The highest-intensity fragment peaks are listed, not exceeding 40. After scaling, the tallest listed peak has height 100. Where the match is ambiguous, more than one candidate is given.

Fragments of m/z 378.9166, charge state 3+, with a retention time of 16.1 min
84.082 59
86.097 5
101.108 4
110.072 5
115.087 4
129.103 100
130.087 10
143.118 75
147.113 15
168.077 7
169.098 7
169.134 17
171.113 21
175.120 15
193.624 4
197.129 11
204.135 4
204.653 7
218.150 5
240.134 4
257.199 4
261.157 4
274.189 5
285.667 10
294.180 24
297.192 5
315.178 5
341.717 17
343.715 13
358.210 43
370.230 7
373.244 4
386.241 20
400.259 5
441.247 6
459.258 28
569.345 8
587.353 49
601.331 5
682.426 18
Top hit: KKPVPAKPAAK
ID confidence: firm, 99%
Mass error: -0.4 ppm
Share of listed intensity explained: 45%
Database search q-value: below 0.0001
Taxon: Ectocarpus siliculosus
Measured neutral mass: 1133.728 Da
Stretches of unproven order: P3-V4, P5-K7, P8-A9
Assignments:
| m/z | ion |
|---|---|
| 147.11 | y1 |
| 218.15 | y2 |
| 386.24 | y4 |
| 193.62 | y4++ |
| 682.43 | y7 |
| 341.72 | y7++ |
| 257.20 | b2 |
| 129.10 | b2++ |
| 130.09 | y1-NH3 |
| 101.11 | a1 |
| 373.24 | prec-NH3+++ |
| 240.13 | int PAA |
| 294.18 | int PVP |
| 297.19 | int PAK |
| 84.08 | imm. K-NH3 |

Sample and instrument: The sample is from Ectocarpus siliculosus. Conditions of this sample: strain: Ec32; material: histones from isolated nuclei; extract: acid-extracted histones, SDS-PAGE gel band, protease digest. Digestion protease: trypsin. Instrument and fragmentation method: Q Exactive HF-X, HCD.